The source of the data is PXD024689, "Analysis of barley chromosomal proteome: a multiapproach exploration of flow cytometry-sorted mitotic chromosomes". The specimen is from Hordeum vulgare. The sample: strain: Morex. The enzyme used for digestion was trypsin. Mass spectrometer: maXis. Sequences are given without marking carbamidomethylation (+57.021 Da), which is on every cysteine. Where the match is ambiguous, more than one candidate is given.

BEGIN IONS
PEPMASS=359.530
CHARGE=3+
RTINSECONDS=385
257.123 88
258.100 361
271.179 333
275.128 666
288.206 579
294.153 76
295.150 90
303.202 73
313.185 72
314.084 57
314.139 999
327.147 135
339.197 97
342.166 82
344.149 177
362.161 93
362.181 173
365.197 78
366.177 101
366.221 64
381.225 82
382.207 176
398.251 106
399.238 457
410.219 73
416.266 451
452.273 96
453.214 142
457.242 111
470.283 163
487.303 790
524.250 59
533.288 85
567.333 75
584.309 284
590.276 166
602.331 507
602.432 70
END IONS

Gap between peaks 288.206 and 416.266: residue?
Observed 128.060, residue mass 128.059, matched to glutamine (Q).

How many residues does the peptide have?
The peptide has 9 residues.

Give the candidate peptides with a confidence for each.
HHSIDAQLR (probable, 90%)

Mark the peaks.
y4 = 487.303; b2 = 275.128; y2 = 288.206; y5 = 602.331; y3-NH3 = 399.238; y3 = 416.266; y2-NH3 = 271.179; b3-H2O = 344.149; b5 = 590.276; internal HSID = 453.214; b3 = 362.161

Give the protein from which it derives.
phosphoenolpyruvate carboxylase (LOC123409239, F2CYX9), residues 11 to 19.

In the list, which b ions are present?
b2, b3 and b5.

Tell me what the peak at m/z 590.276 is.
That peak, m/z 590.276, is b5: the first 5 residues (HHSID), charge 1+.